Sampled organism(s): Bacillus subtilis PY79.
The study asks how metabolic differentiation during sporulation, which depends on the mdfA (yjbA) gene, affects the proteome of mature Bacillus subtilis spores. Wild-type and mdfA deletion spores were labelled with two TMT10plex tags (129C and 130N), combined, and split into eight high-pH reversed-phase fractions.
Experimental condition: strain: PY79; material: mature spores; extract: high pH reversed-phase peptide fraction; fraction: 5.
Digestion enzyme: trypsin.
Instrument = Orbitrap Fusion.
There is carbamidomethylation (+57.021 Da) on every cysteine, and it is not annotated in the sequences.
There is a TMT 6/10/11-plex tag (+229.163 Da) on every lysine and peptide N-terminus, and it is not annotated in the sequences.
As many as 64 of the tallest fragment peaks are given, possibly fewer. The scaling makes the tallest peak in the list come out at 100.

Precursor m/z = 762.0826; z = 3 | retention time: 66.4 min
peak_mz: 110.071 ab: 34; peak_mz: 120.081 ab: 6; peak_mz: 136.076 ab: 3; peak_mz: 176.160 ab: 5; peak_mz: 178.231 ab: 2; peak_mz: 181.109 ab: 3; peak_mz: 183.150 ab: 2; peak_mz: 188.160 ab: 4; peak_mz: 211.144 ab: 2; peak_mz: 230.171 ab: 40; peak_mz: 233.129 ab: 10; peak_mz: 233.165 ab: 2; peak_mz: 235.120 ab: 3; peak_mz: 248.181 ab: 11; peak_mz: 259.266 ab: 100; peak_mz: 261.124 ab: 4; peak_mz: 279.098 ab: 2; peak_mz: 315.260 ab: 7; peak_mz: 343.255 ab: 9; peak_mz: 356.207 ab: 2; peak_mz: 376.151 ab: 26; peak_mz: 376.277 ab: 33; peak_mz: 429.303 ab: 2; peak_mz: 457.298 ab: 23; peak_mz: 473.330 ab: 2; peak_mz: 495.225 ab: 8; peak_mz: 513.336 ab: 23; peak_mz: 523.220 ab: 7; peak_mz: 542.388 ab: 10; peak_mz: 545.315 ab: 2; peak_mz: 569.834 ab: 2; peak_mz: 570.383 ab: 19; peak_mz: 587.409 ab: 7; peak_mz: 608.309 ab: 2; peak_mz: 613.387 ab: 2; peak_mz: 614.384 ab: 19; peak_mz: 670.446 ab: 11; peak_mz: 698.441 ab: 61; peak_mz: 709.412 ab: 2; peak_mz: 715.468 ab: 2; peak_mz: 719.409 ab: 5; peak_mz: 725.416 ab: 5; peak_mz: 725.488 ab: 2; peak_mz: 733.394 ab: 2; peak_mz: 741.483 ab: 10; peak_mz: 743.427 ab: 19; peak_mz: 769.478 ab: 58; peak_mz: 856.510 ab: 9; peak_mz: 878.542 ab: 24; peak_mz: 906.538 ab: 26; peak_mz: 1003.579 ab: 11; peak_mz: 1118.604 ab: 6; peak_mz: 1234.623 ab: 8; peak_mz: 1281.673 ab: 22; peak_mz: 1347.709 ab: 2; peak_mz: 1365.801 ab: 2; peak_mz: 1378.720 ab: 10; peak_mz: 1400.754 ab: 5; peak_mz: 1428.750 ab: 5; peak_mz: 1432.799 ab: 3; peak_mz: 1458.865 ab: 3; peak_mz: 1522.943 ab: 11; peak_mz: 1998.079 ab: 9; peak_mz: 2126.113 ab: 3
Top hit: LNLQAHPYDFIETHK (prob. 90%)
Molecular formula: C100[13C]8H164N24[15N]2O28
Calculated monoisotopic mass: 2283.2417 Da
Precursor error: -6.9 ppm
Matched intensity: 71%
Bond coverage: 13 of 14
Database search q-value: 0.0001
Organism: Bacillus subtilis
Neutral mass: 2283.226 Da
Residues whose order the peaks leave open: P7-Y8
Explained peaks:
y1 +K 376.277
y2 +H 513.336
y3 +T 614.384
y4 +E 743.427
y5 +I 856.510
y7 +DF 1118.604
y9 +PY 1378.720
b1 +L 343.255
b2 +N 457.298
b3 +L 570.383
b4 +Q 698.441
b5 +A 769.478
b6 +H 906.538
b9 +PYD 1281.673
b10 +F 1428.750
y4-H2O 725.416
a1 315.260
a2 429.303
a3 542.388
a4 670.446
a5 741.483
a6 878.542
a10 1400.754
internal-PY-CO 233.129
internal-HP 235.120
internal-PY 261.124
internal-YD 279.098
internal-PYD 376.151
internal-PYDF 523.220
immonium H 110.071
immonium F 120.081
immonium Y 136.076
whole tag 230.171